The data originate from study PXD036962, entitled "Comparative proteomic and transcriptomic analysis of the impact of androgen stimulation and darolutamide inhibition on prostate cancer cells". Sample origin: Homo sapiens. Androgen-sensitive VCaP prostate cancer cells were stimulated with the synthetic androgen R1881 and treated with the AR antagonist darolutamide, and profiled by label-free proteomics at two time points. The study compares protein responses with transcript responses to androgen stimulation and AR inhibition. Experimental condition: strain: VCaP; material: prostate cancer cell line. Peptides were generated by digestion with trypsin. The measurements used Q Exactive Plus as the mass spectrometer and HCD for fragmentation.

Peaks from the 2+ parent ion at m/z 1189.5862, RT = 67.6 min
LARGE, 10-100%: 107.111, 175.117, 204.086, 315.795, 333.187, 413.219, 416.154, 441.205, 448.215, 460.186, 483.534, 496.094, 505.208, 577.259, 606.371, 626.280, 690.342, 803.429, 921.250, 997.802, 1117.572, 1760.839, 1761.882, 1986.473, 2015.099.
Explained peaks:
175.12: y1
333.19: y3
448.22: y4
577.26: y5
690.34: y6
803.43: y7
1117.57: y11
505.21: b6
416.15: b5-H2O
Peptide: AGSAM(ox)AIGGGGGSGTLGSGLLLEDSAR (90%)
Mass error: +1.5 ppm | Share of listed intensity explained: 39% | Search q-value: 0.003 | Neutral mass: 2377.158 Da